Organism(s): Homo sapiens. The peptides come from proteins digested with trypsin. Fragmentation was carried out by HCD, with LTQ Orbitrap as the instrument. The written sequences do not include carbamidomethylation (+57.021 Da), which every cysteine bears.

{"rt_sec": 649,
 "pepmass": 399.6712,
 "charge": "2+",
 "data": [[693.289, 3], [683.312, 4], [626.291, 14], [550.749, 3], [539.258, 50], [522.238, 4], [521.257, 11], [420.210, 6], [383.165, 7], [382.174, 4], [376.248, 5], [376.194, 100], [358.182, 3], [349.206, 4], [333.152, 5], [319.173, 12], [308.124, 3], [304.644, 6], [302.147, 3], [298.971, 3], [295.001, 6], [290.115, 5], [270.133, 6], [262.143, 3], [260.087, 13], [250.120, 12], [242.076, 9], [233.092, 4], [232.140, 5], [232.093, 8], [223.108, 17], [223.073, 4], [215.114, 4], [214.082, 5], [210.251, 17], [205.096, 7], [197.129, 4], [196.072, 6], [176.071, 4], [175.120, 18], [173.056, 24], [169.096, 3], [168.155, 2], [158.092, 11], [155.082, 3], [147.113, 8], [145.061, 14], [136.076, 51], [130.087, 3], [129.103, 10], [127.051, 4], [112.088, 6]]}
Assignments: 175.120 [y1] | 232.140 [y2] | 319.173 [y3] | 376.194 [y4] | 539.258 [y5] | 270.133 [y5++] | 626.291 [y6] | 683.312 [y7] | 173.056 [b2] | 260.087 [b3] | 158.092 [y1-NH3] | 215.114 [y2-NH3] | 302.147 [y3-NH3] | 358.182 [y4-H2O] | 304.644 [y6-H2O++] | 333.152 [y7-H2O++] | 242.076 [b3-H2O] | 145.061 [a2] | 232.093 [a3] | 290.115 [int GSY-H2O] | 308.124 [int GSY] | 112.088 [R-NH3 immonium] | 136.076 [Y immonium]
Hits:
- DGSYGSGR - 90%
Elemental formula: C31H47N11O14; Cleavages seen: 7 of 7; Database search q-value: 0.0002; Protein's organism: Homo sapiens; Observed mass: 797.328 Da; Residues whose order the peaks leave open: none